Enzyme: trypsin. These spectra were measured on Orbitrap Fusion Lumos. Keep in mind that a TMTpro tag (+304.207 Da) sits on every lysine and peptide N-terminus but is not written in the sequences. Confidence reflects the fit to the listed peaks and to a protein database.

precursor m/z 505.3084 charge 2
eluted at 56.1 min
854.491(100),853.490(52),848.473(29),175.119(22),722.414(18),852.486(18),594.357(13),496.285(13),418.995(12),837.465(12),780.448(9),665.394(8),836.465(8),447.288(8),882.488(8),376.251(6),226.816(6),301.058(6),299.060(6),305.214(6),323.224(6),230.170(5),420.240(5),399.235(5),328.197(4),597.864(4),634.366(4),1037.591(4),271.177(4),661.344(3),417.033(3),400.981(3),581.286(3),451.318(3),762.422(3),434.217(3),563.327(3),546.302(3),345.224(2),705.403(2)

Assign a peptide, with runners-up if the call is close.
AAFAGLR
Probability correct: 99%
Close rivals: -

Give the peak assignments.
175.119 y1 | 271.177 y2-NH3 | 305.214 cleaved tag | 328.197 y3-NH3 | 345.224 y3 | 376.251 b1 | 399.235 y4-NH3 | 447.288 b2 | 546.302 y5-NH3 | 563.327 y5 | 594.357 b3 | 634.366 y6 | 665.394 b4 | 722.414 b5